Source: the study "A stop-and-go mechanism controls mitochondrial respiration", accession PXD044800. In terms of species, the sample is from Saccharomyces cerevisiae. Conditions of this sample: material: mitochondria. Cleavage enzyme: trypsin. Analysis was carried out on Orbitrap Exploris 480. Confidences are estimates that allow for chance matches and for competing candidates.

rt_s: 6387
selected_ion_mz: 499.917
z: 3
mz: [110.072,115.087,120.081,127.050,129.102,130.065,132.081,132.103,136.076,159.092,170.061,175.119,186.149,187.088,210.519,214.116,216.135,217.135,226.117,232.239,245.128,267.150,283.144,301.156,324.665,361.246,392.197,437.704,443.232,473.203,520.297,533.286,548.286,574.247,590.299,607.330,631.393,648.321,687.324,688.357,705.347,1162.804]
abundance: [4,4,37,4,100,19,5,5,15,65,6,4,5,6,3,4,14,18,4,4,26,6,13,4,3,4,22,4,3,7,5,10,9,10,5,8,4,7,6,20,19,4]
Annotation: y1 (132.103), y3 (361.246), y5 (533.286), y5++ (267.150), y6 (648.321), y6++ (324.665), y7 (705.347), b2 (216.135), b5 (607.330), y7-H2O (687.324), y8-NH3++ (437.704), b4-NH3 (443.232), b5-NH3 (590.299), int. PFF (392.197), int. KPFF (520.297), imm F (120.081), imm W (159.092)
ID: SKPFFWGDGDKTL - secure, 99%
PTMs: none | Intensity explained: 43% | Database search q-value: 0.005 | From protein: Cytochrome c oxidase subunit 13, mitochondrial (COX13, P32799) | Observed mass: 1496.729 Da | Stretches of unproven order: S1-K2, P3-F5, G9-D10, K11-T12